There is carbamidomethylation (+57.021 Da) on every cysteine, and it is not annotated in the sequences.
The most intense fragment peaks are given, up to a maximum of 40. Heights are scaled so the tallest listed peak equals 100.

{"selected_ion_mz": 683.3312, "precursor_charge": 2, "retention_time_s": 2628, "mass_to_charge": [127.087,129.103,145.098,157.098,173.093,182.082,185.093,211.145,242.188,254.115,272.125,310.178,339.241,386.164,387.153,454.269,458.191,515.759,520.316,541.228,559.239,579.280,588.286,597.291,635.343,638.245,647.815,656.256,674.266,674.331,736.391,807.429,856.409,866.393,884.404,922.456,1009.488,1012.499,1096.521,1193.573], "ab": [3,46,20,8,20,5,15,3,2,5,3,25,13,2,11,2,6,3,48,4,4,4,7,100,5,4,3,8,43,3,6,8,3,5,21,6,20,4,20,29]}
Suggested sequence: ATPSSN(deam)ATDPLKY
Certainty: 99%
Calculated mass: 1364.6460 Da
Precursor mass error: +1.4 ppm
Matched intensity: 73%
Cleavages seen: 11 of 12
Residues the ladder does not order: P10-L11
Marked peaks: 597.291 (y11++) | 520.316 (y4) | 1193.573 (y11) | 310.178 (y2) | 1096.521 (y10) | 145.098 (a2) | 173.093 (b2) | 1009.488 (y9) | 185.093 (PS internal) | 339.241 (PLK internal) | 387.153 (PSSN(deam) internal) | 157.098 (PS-CO internal) | 807.429 (y7) | 588.286 (y11-H2O++) | 922.456 (y8) | 736.391 (y6) | 458.191 (PSSN(deam)A internal) | 254.115 (PSS-H2O internal) | 635.343 (y5) | 182.082 (y1) | 559.239 (b6) | 541.228 (b6-H2O) | 211.145 (PL internal) | 647.815 (y12++) | 272.125 (PSS internal) | 674.331 (precursor-H2O++) | 454.269 (DPLK internal) | 242.188 (LK internal)

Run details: Biological source: Homo sapiens. Sample conditions: method: Orbitrap Fusion Lumos, chymotrypsin digest, EThcD. Enzymatic digestion was performed using chymotrypsin. Method used for fragmentation: HCD.